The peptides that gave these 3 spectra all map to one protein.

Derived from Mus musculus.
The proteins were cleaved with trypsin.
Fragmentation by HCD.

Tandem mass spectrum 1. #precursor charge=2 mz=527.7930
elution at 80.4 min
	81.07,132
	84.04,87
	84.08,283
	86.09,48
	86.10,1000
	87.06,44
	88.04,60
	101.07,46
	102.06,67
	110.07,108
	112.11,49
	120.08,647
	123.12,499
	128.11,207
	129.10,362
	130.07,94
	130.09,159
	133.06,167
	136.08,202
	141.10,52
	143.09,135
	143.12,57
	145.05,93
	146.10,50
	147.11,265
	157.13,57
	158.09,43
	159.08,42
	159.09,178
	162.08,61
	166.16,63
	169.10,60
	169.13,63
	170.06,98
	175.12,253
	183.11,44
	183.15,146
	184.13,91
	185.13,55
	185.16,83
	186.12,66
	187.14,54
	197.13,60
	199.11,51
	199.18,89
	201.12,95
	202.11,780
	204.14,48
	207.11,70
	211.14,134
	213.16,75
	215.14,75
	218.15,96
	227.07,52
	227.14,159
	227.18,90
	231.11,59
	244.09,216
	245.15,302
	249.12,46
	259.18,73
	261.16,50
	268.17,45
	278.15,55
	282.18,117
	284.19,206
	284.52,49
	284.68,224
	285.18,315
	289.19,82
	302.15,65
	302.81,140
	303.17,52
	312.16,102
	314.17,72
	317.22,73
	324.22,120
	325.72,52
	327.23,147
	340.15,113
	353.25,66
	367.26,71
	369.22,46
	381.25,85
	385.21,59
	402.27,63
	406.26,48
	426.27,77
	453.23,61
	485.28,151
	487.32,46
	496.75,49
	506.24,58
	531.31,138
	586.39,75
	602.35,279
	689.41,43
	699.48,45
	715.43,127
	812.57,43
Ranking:
- (pyro)-QEVLAELAAK | 0.99
Annotated peaks:
84.04,a(1)+
84.08,imm. K-NH3
86.10,imm. L/I
101.07,imm. Q
102.06,imm. E
129.10,y(1)-H2O+
130.09,y(1)-NH3+
147.11,y(1)+
201.12,y(2)-NH3+
218.15,y(2)+
289.19,y(3)+
312.16,a(3)+
314.17,internal LAE
340.15,b(3)+
385.21,internal AELA
402.27,y(4)+
453.23,b(4)+
531.31,y(5)+
602.35,y(6)+
715.43,y(7)+

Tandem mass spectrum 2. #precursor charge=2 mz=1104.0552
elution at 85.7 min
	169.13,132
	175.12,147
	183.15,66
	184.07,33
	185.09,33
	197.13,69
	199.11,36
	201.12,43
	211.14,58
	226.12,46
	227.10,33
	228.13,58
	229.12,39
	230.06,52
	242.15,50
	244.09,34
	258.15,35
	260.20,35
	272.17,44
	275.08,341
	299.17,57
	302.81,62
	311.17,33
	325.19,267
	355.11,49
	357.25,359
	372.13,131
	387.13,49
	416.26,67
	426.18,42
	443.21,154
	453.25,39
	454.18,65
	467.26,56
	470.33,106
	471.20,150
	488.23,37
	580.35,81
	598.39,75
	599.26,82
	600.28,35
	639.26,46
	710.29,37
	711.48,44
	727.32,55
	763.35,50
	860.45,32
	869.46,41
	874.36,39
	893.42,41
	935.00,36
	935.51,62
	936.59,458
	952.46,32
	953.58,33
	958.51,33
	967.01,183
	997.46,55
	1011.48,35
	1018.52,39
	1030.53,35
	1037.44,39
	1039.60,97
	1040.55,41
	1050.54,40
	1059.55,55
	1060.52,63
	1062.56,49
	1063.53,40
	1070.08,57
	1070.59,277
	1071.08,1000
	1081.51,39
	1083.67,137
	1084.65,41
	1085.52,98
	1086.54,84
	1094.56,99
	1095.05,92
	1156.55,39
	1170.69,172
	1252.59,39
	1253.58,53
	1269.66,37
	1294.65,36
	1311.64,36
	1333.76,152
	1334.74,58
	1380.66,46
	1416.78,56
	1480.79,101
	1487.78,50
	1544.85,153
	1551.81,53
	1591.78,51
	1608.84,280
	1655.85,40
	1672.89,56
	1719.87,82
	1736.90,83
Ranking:
- C(cam)NPVQGAM(ox)YSFPQIQLPLK | 0.99
Annotated peaks:
260.20,y(2)+
275.08,b(2)+
311.17,internal NPV
325.19,internal PVQ
355.11,b(3)-NH3+
357.25,y(3)+
372.13,b(3)+
443.21,a(4)+
453.25,internal PVQGA
454.18,b(4)-NH3+
467.26,internal PQIQ
470.33,y(4)+
471.20,b(4)+
580.35,internal PQIQL
598.39,y(5)+
599.26,b(5)+
600.28,internal PVQGAM(ox)
639.26,b(6)-NH3+
710.29,b(7)-NH3+
711.48,y(6)+
727.32,b(7)+
860.45,y(15)-NH3++
874.36,b(8)+
936.59,y(8)+
958.51,y(17)-NH3++
967.01,y(17)++
1083.67,y(9)+
1095.05,parent-H2O++
1170.69,y(10)+
1333.76,y(11)+
1416.78,y(12)-CH4SO+
1480.79,y(12)+
1544.85,y(14)-CH4SO+
1551.81,y(13)+
1608.84,y(14)+
1719.87,y(15)-NH3+
1736.90,y(15)+

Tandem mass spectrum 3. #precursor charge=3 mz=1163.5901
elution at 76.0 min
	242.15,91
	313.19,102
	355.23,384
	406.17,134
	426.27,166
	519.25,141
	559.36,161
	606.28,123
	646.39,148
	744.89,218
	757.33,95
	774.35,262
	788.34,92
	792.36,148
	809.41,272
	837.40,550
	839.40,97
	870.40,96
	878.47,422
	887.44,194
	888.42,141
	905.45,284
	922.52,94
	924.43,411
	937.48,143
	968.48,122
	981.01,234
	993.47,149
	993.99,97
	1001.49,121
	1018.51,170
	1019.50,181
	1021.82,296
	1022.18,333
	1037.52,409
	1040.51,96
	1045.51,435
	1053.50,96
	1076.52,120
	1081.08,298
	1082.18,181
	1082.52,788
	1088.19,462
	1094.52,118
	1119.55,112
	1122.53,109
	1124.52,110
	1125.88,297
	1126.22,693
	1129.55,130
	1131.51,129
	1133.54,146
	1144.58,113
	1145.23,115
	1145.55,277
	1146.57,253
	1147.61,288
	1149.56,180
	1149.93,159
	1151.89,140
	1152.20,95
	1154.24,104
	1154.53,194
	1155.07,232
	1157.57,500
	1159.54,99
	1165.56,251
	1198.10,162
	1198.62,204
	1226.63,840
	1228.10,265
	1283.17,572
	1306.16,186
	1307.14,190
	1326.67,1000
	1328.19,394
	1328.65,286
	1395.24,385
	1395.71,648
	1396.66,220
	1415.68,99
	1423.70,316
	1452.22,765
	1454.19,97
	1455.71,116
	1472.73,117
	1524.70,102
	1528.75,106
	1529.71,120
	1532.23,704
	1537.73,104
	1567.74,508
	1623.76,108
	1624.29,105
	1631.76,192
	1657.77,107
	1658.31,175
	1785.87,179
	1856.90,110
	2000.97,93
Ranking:
- ILQAC(cam)GGHSLGAYSISSGIQPIREDVAQYIER | 0.99
Annotated peaks:
242.15,internal LQ
313.19,internal LQA
355.23,b(3)+
426.27,b(4)+
744.89,y(12)++
809.41,a(8)+
837.40,b(8)+
878.47,y(7)+
924.43,b(9)+
937.48,y(16)++
981.01,y(17)++
1019.50,b(10)-H2O+
1037.52,b(10)+
1040.51,b(21)-H2O++
1045.51,y(29)+++
1076.52,b(11)-H2O+
1081.08,y(19)++
1088.19,y(30)+++
1094.52,b(11)+
1122.53,y(9)+
1157.57,parent-H2O+++
1165.56,b(12)+
1198.10,y(21)++
1226.63,y(22)++
1283.17,y(23)++
1306.16,b(25)++
1326.67,y(24)++
1328.65,b(13)+
1395.24,y(25)++
1415.68,b(14)+
1423.70,y(26)++
1452.22,y(27)++
1528.75,b(15)+
1532.23,y(28)++
1567.74,y(29)++
2000.97,b(20)+

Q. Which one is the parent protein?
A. Alanine aminotransferase 1 (Gpt, Q8QZR5).

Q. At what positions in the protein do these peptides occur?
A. ILQACGGHSLGAYSISSGIQPIREDVAQYIER (111-142), QEVLAELAAK (380-389), CNPVQGAMYSFPQIQLPLK (405-423).

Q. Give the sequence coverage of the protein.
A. They cover 12% of the protein, 61 of its 496 residues.